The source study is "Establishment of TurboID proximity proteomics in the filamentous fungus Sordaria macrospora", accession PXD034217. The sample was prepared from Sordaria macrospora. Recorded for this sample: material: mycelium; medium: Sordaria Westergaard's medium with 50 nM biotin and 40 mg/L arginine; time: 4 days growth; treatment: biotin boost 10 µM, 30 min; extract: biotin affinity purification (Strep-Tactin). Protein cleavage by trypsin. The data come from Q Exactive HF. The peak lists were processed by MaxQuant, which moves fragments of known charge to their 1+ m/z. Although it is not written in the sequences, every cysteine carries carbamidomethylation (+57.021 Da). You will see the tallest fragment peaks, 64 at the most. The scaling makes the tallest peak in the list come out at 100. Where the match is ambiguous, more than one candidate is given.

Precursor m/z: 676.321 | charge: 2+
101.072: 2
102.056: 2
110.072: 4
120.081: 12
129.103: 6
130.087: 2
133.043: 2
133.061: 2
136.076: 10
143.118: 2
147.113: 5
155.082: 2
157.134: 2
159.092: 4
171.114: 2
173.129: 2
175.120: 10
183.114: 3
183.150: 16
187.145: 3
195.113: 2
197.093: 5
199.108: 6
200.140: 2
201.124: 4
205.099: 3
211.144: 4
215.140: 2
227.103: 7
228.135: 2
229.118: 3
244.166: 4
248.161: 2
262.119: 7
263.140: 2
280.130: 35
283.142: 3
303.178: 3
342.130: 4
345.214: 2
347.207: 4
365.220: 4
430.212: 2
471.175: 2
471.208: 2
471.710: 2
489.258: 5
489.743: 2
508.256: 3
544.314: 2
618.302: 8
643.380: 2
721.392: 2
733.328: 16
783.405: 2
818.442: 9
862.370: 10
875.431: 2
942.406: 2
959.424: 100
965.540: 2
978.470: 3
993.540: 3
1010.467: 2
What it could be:
* [-17.0265]-QAPLPEDEWQR (99%)
Observed mass: 1350.627 Da
Fragment matches: y7 at 959.424 | b3 at 280.130 | y5 at 733.328 | int(PL-CO) at 183.150 | y1 at 175.120 | y6 at 862.370 | y4 at 618.302 | int(PE) at 227.103 | b3-H2O at 262.119 | int(PE-CO) at 199.108 | y3 at 489.258 | immonium W at 159.092 | int(PED) at 342.130 | int(PL) at 211.144 | y2 at 303.178 | a2 at 155.082 | int(PEDE) at 471.175 | y7-H2O 2+ 13C at 471.710 | y7-NH3 at 942.406 | y7-H2O 2+ at 471.208 | immonium E at 102.056 | immonium Q at 101.072